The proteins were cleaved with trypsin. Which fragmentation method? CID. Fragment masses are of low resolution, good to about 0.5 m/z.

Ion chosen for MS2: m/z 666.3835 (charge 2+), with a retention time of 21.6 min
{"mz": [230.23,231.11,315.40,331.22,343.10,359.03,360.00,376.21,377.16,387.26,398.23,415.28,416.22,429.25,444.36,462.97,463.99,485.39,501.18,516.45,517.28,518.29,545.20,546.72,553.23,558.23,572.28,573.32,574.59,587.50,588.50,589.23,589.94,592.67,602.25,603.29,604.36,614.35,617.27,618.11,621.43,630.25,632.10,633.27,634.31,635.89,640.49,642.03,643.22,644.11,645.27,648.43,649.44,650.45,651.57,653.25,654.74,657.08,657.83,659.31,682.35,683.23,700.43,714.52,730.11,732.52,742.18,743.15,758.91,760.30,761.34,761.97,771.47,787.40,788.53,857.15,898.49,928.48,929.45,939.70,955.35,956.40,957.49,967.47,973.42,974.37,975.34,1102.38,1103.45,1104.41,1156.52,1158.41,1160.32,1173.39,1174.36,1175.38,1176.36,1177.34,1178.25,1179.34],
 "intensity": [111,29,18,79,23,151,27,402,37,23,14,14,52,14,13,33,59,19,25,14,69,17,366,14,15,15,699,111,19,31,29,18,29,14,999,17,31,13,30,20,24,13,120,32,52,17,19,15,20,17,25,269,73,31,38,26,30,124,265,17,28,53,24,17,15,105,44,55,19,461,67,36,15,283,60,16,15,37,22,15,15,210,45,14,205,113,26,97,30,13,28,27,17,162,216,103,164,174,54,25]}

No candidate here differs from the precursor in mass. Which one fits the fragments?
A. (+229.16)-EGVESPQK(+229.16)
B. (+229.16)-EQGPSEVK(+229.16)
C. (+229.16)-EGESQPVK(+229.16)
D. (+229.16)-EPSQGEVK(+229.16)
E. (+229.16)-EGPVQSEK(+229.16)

Answer: C

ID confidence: 0.99
Identified fragments: y3 = 572.28 | b5 = 760.30 | y1 = 376.21 | b3 = 545.20 | y5 = 787.40 | b7 = 956.40 | y7 = 973.42 | b1 = 359.03 | precursor-18^2 = 657.08 | b4 = 632.10 | y7 M+1 = 974.37 | y3 M+1 = 573.32 | a1 = 331.22 | a3 = 517.28 | b5 M+1 = 761.34 | y5 M+1 = 788.53 | b2 = 416.22 | b7 M+1 = 957.49 | b5-18 = 742.18 | y1 M+1 = 377.16 | b4 M+1 = 633.27 | y4-18 = 682.35 | b1 M+1 = 360.00 | y4 = 700.43